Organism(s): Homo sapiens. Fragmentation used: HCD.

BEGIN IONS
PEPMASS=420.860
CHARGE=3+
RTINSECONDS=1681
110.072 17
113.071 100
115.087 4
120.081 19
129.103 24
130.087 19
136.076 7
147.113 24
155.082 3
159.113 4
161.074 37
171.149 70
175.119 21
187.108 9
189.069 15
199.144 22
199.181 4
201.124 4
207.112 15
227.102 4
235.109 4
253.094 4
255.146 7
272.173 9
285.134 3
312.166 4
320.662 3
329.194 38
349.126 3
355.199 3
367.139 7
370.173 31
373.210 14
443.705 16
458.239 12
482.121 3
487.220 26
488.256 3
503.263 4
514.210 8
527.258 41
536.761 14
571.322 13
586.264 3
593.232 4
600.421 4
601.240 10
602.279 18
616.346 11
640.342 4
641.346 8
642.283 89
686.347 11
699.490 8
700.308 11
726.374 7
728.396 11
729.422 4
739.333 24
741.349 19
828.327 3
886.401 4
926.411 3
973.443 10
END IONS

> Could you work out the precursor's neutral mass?
It comes to 1259.558 Da, via (m/z − 1.00728) × 3.

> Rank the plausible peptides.
GMVSFHDNPEK
How sure: 99%

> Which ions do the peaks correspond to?
110.07,Imm-H
120.08,Imm-F
129.10,y1-H2O+
130.09,y1-NH3+
147.11,y1+
161.07,a2+
187.11,y3++
189.07,b2+
355.20,y3-H2O+
367.14,internal-HDN
370.17,y6++
373.21,y3+
443.71,y7++
487.22,y8++
536.76,y9++
602.28,y5+
739.33,y6+
886.40,y7+
973.44,y8+

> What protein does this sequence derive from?
COP9 signalosome complex subunit 3 (COPS3, Q9UNS2), residues 356 to 366.

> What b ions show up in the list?
b2.

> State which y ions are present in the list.
y1, y3, y5, y6, y7, y8 and y9.

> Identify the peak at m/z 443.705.
m/z 443.705 is assigned as y7++, that is, the last 7 residues (FHDNPEK), charge 2+.